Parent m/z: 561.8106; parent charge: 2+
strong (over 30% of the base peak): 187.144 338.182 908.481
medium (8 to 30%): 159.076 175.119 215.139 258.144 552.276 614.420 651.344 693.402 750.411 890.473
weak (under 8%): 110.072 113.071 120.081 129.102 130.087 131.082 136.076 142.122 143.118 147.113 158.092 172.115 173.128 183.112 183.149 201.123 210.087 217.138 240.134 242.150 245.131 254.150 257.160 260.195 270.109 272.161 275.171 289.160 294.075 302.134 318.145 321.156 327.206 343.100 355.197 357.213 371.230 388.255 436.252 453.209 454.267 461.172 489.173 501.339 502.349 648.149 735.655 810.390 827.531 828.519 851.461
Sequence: TLGTVVVDYR
Estimated confidence: almost certain
Lower-ranked matches: none in contention
Precursor mass error: -1.3 ppm
Intensity explained: 75%
Cleavages seen: 8 of 9
Protein match: Clustered mitochondria protein homolog (CLUH, O75153)
Annotation: 131.082 int. GT-CO; 136.076 Y immonium; 158.092 y1-NH3; 159.076 int. GT; 173.128 int. TV-CO; 175.119 y1; 183.112 int. TV-H2O; 187.144 a2; 201.123 int. TV; 215.139 b2; 240.134 int. GTV-H2O; 254.150 b3-H2O; 258.144 int. GTV; 272.161 b3; 321.156 y2-NH3; 338.182 y2; 355.197 b4-H2O; 357.213 int. GTVV; 371.230 int. LGTV; 453.209 y3; 454.267 b5-H2O; 552.276 y4; 651.344 y5; 750.411 y6; 851.461 y7; 890.473 y8-H2O; 908.481 y8

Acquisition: The sample derives from Homo sapiens. Note that fragmentation was by HCD.